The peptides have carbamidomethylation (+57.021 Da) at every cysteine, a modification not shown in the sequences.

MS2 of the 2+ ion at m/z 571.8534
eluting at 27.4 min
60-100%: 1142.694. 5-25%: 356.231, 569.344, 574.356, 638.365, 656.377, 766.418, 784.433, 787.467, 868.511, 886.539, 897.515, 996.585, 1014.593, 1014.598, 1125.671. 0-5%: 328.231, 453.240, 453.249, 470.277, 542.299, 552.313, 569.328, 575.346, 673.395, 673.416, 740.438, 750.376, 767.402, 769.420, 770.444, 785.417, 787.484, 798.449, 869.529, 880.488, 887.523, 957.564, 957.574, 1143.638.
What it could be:
1. KGAVNVSQLVK, 99%
Elemental formula: C50H91N15O15; Monoisotopic mass: 1141.6819 Da; Mass error: +9.0 ppm; Share of listed intensity explained: 80%; Cleavages seen: 10 of 10; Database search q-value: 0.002; Specificity: one end was not made by the enzyme
Assignments:
356.23,b4
453.25,b5-NH3
470.28,b5
552.31,b6-NH3
569.34,b6
574.36,y5
638.37,b7-H2O
656.38,b7
673.42,y6
766.42,b8-H2O
767.40,b8-NH3
770.44,y7-NH3
784.43,b8
787.47,y7
880.49,b9-NH3
886.54,y8
897.52,b9
957.57,y9
996.59,b10
1014.59,y10
1142.69,parent

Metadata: The sample was obtained from Chryseobacterium nematophagum. Sample details: material: culture supernatant (secreted proteins); genotype: wild type; time: overnight culture; extract: TCA precipitation. The peptides result from digestion with trypsin. The data come from timsTOF HT.